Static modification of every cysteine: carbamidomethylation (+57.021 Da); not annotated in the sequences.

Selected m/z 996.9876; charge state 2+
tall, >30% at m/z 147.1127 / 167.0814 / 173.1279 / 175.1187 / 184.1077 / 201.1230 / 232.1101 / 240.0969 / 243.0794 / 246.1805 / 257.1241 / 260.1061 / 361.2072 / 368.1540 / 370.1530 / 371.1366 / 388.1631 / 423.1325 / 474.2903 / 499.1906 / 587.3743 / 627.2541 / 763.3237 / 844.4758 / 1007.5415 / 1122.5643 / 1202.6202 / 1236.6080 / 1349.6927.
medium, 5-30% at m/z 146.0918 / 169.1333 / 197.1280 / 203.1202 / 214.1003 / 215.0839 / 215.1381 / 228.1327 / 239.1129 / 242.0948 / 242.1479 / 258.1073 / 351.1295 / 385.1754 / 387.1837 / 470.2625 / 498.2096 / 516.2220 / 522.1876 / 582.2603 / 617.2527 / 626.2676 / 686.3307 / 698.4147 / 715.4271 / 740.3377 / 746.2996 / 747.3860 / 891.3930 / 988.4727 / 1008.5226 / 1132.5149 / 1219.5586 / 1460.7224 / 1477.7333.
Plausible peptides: {"QMQQQLNDYEQLLDVK": 0.99}
Mods: none
Chemical formula: C85H137N23O30S
Precursor mass error: -0.8 ppm
Share of listed intensity explained: 64%
Protein match: Lamin-B1 (LMNB1, P20700)
Position in protein: 352-367
Species: Homo sapiens
Stretches of unproven order: Q1-M2
What each peak is: 246.1805 [y2] | 371.1366 [b3-NH3] | 257.1241 [int. QQ] | 388.1631 [b3] | 147.1127 [y1] | 1236.6080 [y10] | 260.1061 [b2] | 240.0969 [int. EQ-H2O] | 361.2072 [y3] | 587.3743 [y5] | 474.2903 [y4] | 1349.6927 [y11] | 243.0794 [b2-NH3] | 499.1906 [b4-NH3] | 627.2541 [b5-NH3] | 232.1101 [a2] | 1007.5415 [y8] | 844.4758 [y7] | 370.1530 [b3-H2O] | 1122.5643 [y9] | 516.2220 [b4] | 1460.7224 [y12-NH3] | 715.4271 [y6] | 626.2676 [b5-H2O] | 242.0948 [b2-H2O] | 258.1073 [int. EQ] | 740.3377 [b6-NH3] | 498.2096 [b4-H2O] | 242.1479 [int. QL] | 988.4727 [parent-NH3^2] | 228.1327 [int. LN] | 470.2625 [int. QLLD]

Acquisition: The sample was sourced from Homo sapiens. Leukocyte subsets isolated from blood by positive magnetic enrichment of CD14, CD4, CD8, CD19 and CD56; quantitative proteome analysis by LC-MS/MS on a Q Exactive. Sample details: clinical group: rheumatoid arthritis; material: CD8+ T cells; treatment: tocilizumab; time: 4 months; method: LC-MS/MS Q Exactive. Fragmentation was carried out by HCD.